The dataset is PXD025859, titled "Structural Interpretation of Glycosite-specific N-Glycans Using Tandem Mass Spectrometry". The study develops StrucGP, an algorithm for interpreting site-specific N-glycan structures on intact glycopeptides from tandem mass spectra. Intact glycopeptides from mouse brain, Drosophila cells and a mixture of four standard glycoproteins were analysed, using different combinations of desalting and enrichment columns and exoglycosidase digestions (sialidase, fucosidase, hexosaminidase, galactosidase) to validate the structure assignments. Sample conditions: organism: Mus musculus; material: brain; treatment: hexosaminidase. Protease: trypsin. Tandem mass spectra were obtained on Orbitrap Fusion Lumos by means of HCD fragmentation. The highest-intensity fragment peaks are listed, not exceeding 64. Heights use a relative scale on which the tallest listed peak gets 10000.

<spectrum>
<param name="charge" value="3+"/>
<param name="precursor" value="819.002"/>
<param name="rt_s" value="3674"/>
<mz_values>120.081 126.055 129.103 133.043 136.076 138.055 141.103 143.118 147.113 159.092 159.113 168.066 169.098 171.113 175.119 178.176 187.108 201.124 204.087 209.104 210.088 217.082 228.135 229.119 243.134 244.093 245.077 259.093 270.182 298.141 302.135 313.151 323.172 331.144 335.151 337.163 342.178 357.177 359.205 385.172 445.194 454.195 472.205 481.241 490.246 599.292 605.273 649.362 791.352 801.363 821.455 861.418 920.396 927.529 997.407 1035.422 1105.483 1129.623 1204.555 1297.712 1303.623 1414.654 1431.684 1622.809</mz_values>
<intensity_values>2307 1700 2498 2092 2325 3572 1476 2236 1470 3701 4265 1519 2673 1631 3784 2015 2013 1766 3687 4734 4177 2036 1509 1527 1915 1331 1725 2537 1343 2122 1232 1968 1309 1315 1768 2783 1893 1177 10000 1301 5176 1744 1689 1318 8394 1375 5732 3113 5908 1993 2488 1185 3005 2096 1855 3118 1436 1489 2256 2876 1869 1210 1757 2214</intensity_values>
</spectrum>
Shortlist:
- SVDTSVQTDDEDQDEWDMPSR (0.90)
Mods: none
Elemental formula: C98H147N27O45S
Cleavages seen: 9 of 20
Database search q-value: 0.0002
Protein's organism: Mus musculus
Explained peaks: 359.205 = y3, 490.246 = y4, 791.352 = y6, 605.273 = y5, 159.113 = a2, 175.119 = y1, 159.092 = imm(W), 1035.422 = y8, 920.396 = y7, 169.098 = b2-H2O, 187.108 = b2, 801.363 = b8-NH3, 342.178 = y3-NH3, 472.205 = b5-H2O, 385.172 = b4-H2O, 302.135 = b3